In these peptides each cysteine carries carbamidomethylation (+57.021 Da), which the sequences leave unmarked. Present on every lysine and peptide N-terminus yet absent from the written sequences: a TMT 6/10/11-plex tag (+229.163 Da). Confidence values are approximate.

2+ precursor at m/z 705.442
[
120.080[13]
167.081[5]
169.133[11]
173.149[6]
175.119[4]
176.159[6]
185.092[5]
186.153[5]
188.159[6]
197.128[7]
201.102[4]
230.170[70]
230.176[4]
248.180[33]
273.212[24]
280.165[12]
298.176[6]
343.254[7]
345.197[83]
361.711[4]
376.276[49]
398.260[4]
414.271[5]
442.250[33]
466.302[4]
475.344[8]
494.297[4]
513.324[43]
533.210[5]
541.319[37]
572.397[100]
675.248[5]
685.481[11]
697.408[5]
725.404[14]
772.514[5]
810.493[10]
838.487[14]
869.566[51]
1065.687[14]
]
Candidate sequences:
- DPVPSLPVK, probability 0.99
Modified residues: only the fixed ones; Molecular formula: C60[13C]8H114N12[15N]2O17; Theoretical neutral mass: 1408.8695 Da; Share of listed intensity explained: 81%; Bond coverage: 8 of 8; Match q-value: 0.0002; Order taken from the database: none
Peak assignments: {"y3": 572.397, "b1": 345.197, "cleaved tag": 230.170, "y6": 869.566, "y1": 376.276, "a3": 513.324, "b3": 541.319, "b2": 442.250, "b5": 725.404, "b6": 838.487, "y8": 1065.687, "internal PSL-18": 280.165, "y4": 685.481, "internal PV-28": 169.133, "a6": 810.493, "y2": 475.344, "internal PV": 197.128, "internal PSL": 298.176, "a5": 697.408, "internal PS": 185.092, "internal PS-18": 167.081, "y5": 772.514, "internal PVPSL": 494.297}

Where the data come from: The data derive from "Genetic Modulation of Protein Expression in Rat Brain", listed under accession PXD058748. The analysed material came from Rattus norvegicus. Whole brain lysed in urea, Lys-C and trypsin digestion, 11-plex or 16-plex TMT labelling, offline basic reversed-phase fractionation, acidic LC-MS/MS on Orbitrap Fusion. Recorded for this sample: material: whole brain. Enzymatic digestion was performed using trypsin. Data were collected with HCD fragmentation on Orbitrap Fusion.